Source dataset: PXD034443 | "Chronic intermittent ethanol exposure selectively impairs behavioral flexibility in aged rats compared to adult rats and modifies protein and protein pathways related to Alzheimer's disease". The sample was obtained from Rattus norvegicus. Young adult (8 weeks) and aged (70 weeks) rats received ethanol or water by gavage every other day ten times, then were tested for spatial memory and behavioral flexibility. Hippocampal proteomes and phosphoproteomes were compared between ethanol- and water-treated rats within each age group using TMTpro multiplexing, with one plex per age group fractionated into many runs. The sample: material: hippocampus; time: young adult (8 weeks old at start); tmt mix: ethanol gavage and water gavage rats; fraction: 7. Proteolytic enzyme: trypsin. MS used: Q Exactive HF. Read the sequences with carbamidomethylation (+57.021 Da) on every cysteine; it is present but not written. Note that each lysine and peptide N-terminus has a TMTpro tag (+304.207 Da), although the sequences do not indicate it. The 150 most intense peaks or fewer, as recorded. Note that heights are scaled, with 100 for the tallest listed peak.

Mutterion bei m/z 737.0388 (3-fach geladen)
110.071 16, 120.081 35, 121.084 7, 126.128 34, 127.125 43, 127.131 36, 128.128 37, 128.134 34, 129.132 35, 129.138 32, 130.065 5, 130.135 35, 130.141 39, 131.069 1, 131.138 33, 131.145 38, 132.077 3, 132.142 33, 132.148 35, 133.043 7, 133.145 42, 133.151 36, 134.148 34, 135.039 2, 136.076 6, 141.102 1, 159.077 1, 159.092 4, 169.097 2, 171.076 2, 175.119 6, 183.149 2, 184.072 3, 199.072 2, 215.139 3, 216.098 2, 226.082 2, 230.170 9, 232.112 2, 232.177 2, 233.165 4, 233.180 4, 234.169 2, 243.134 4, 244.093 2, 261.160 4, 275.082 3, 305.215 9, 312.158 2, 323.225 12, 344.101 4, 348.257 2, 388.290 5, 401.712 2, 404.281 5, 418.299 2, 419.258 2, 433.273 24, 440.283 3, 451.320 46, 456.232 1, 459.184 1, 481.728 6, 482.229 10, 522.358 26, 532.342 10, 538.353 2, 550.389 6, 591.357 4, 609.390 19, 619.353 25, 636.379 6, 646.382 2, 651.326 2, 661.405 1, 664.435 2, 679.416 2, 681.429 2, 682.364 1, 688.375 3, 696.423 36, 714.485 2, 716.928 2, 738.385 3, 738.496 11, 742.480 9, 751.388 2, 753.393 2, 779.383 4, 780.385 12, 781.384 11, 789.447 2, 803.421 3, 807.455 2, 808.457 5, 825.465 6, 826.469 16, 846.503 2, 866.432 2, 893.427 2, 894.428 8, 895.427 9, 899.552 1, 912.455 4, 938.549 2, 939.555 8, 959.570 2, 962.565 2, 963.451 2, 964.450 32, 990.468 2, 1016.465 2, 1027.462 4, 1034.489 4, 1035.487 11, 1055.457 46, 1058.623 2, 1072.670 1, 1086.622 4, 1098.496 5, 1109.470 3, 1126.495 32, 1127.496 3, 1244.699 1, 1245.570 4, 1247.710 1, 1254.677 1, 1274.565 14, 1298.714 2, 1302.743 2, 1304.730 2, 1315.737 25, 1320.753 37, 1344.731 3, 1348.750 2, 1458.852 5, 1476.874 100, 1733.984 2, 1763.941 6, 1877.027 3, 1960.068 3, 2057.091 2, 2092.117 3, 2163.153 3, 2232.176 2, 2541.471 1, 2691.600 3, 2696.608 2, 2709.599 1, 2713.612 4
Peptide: QWCNCAFLESSAK - 0.99
Elemental formula: C84[13C]14H151N21[15N]4O28S2 | Residues whose order the peaks leave open: C5-F7
Identified fragments: 451.320 -> y1, 522.358 -> y2, 609.390 -> y3, 696.423 -> y4, 825.465 -> y5, 938.549 -> y6, 433.273 -> b1, 619.353 -> b2, 779.383 -> b3, 893.427 -> b4, 807.455 -> y5-H2O, 591.357 -> a2, 751.388 -> a3, 120.081 -> imm F, 133.043 -> imm C(cam), 159.092 -> imm W, 305.215 -> cleaved tag, 126.128 -> reporter ion, 127.125 -> reporter ion, 127.131 -> reporter ion, 128.128 -> reporter ion, 128.134 -> reporter ion, 129.132 -> reporter ion, 129.138 -> reporter ion, 130.135 -> reporter ion, 130.141 -> reporter ion, 131.138 -> reporter ion, 131.145 -> reporter ion, 132.142 -> reporter ion, 132.148 -> reporter ion, 133.145 -> reporter ion, 133.151 -> reporter ion, 134.148 -> reporter ion, 121.084 -> imm F iso1